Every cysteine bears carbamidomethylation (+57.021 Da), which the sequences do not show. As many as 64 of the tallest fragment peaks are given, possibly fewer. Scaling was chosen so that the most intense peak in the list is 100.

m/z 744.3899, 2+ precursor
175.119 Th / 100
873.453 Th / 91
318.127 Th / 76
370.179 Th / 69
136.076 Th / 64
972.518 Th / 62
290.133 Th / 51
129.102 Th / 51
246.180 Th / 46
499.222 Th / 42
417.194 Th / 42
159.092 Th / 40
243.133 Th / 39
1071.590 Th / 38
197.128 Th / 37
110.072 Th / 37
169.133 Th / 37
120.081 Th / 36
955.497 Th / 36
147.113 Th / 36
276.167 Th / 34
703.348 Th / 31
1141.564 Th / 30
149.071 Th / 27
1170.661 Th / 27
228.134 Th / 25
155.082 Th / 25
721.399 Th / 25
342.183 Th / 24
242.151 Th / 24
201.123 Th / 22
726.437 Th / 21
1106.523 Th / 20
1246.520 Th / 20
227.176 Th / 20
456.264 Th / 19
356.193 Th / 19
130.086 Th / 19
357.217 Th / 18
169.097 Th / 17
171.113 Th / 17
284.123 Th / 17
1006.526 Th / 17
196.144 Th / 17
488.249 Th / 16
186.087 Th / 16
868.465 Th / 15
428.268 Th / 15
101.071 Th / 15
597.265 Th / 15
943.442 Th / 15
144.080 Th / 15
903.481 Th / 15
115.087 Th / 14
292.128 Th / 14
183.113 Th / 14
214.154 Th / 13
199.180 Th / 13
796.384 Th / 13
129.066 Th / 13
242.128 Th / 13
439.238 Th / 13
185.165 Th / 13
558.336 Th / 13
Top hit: WMVVVGISQQQGR, 99%
Calculated monoisotopic mass: 1486.7715 Da; Error: -4.2 ppm; Share of listed intensity explained: 33%; Backbone bonds with an ion: 6 of 12; Protein's organism: Neurospora crassa; Measured neutral mass: 1486.765 Da; Residues whose order the peaks leave open: W1-M2, G6-I7, S8-G12
Peak identities: y1 (175.119); y8 (873.453); b2 (318.127); y9 (972.518); a2 (290.133); b3 (417.194); imm(W) (159.092); y10 (1071.590); y9-NH3 (955.497); y6 (703.348); y11 (1170.661); imm(Q) (101.071)

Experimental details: The material is from Neurospora crassa. The sample: strain: FGSC 2489; genotype: wild type; medium: Vogel's salts, pre-grown on 2% sucrose; treatment: glucomannodextrins; dose: 2 mM; time: 2 minute. Enzyme: trypsin. What were the spectra measured on? Q Exactive.